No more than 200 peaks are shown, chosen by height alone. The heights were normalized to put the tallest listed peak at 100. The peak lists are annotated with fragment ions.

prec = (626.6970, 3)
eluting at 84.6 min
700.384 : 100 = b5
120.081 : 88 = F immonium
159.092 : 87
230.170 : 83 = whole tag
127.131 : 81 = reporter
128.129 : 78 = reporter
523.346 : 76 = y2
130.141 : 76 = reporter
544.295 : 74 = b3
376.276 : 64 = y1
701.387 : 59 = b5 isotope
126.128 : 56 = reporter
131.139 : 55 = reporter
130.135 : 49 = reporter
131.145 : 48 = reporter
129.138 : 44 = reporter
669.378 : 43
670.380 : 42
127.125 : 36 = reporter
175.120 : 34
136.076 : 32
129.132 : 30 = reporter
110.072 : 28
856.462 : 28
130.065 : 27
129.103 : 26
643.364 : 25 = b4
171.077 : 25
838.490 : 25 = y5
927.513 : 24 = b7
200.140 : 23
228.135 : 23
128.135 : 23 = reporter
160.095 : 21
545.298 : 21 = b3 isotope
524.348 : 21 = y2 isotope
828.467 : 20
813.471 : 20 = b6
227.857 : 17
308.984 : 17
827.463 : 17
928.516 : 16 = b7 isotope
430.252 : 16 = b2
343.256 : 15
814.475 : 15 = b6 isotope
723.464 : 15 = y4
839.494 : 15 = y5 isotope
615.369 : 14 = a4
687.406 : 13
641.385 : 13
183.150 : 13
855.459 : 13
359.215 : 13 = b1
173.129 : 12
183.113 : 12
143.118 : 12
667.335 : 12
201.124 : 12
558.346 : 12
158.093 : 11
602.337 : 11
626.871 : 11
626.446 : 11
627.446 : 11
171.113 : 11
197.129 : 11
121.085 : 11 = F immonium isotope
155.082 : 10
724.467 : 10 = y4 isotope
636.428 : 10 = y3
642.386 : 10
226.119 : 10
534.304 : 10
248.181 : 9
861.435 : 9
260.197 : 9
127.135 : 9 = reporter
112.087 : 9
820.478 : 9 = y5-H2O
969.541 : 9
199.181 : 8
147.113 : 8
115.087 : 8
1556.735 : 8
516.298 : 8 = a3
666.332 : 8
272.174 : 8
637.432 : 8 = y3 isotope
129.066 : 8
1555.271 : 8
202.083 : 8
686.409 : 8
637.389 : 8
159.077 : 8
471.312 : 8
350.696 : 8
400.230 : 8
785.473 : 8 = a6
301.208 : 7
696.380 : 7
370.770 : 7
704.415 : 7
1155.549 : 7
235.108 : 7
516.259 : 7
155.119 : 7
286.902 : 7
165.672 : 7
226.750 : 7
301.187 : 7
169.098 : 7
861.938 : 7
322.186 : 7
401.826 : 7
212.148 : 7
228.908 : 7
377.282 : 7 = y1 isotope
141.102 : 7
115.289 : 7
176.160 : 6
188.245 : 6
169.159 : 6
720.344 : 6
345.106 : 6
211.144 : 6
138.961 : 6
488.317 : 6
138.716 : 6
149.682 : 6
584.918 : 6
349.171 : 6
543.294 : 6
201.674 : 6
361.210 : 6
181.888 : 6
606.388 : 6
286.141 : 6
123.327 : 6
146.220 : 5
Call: [TMT6plex]-EANVGINIDSLFK[TMT6plex] [almost certain]
Mods: a TMT 6/10/11-plex tag on the N-terminus and a TMT 6/10/11-plex tag on K13
Monoisotopic mass: 1877.0664 Da
Precursor error: +1.5 ppm
Intensity explained: 55%
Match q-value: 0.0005
From protein: Small ribosomal subunit protein mS23 (mRpS23, Q8IP62)
Taxon: Drosophila melanogaster
Precursor neutral mass: 1877.069 Da

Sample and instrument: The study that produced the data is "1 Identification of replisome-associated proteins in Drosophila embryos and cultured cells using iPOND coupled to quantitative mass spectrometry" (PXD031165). organism=Drosophila melanogaster. Sample conditions: extract: iPOND streptavidin pull-down of EdU-labelled nascent chromatin; multiplexed conditions: EdU pulse and thymidine chase replicates. Peptides were generated by digestion with trypsin. Fragmentation: HCD.